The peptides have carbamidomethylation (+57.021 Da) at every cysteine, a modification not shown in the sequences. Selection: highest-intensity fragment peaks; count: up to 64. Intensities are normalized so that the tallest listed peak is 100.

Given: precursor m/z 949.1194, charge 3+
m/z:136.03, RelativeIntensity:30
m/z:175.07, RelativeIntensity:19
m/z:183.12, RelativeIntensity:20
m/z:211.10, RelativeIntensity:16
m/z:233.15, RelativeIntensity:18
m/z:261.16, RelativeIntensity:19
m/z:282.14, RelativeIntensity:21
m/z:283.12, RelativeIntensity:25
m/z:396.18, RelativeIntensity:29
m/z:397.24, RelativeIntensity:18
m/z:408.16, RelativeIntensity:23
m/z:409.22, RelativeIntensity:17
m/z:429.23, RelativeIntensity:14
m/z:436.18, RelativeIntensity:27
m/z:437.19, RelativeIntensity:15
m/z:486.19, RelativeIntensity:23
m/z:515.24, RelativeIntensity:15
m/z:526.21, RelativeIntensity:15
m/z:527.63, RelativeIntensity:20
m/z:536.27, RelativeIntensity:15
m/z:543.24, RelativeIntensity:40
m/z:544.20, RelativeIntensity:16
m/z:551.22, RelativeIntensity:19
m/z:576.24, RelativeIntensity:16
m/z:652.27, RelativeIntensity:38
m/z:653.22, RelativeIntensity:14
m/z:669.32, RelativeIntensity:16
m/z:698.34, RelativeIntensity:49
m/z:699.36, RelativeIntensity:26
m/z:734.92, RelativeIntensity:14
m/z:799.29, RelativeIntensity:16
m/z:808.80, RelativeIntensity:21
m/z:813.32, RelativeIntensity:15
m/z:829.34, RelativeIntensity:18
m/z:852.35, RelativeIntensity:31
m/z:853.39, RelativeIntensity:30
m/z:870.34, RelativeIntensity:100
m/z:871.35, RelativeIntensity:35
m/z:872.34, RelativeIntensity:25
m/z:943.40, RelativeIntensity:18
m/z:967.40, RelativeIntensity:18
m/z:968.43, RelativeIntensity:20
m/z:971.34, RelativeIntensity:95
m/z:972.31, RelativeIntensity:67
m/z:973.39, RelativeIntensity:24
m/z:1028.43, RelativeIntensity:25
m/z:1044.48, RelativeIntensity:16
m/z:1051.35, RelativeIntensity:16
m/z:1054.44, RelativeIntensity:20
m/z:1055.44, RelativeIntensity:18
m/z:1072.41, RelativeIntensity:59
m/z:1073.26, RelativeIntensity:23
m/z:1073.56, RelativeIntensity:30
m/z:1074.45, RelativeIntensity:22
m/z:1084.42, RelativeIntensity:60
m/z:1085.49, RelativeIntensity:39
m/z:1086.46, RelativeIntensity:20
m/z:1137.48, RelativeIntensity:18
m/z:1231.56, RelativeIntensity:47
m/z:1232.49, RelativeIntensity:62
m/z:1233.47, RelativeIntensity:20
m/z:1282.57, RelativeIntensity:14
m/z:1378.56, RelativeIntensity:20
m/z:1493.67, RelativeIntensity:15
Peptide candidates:
1) QDCRPSQVTPIANFFLTGDYTMQR	almost certain, 99%
Modifications: only the fixed ones
Formula: C123H189N35O39S2
Theoretical neutral mass: 2844.3323 Da
Precursor mass error: +1.4 ppm
Share of listed intensity explained: 46%
Residues whose order the peaks leave open: Q1-S6, Q7-T9, P10-I11, A12-N13, L16-T17, Y20-Q23
Interpreted peaks: 175.07 y1 +R, 698.34 y5, 813.32 y6 +D, 870.34 y7 +G, 1084.42 y9 +LT, 1231.56 y10 +F, 1378.56 y11 +F, 1051.35 y18 2+, 1072.41 b9, 1282.57 b11 +PI, 852.35 y7-H2O, 1054.44 b9-H2O, 1044.48 a9, 486.19 b8 2+ or y8 2+, 543.24 y9 2+ or b4-NH3, 799.29 b14-NH3 2+ or b14-H2O 2+, 971.34 y8 or b8, 136.03 imm. Y, 699.36 y5 13C, 871.35 y7 13C, 1073.26 b9 13C, 1085.49 y9 13C

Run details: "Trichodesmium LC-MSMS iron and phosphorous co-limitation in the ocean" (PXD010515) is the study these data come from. Sampled organism(s): Trichodesmium erythraeum IMS101. Trichodesmium erythraeum IMS101 was grown under replete, iron-limited, phosphorus-limited and Fe/P co-limited conditions. Cell lines had been selected under 380 or 750 ppm CO2 for about 7 years. The study compares label-free proteomes across nutrient and CO2 treatments with three biological replicates each. The digesting enzyme was trypsin. The experiment used Orbitrap Fusion as its mass spectrometer. Fragment masses are of low resolution, good to about 0.5 m/z.